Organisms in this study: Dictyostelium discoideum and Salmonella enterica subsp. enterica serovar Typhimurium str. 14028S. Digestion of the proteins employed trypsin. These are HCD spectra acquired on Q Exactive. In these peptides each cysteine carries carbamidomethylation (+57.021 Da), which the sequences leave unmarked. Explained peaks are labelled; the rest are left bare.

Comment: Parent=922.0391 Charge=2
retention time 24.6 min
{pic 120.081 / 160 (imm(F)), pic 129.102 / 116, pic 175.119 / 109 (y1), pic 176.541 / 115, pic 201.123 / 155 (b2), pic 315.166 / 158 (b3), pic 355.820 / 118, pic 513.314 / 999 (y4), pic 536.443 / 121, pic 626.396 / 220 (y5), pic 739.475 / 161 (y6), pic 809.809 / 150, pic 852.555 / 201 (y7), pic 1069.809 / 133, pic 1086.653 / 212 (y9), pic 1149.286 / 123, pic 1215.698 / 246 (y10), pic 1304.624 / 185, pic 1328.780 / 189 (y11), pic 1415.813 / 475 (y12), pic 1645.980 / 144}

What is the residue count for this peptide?
The peptide has 16 residues.

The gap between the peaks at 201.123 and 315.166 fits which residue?
The residue mass of asparagine (N) is 114.043, which matches the gap of 114.043.

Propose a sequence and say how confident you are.
LSNLSLESFLILPIQR (confident, 99%)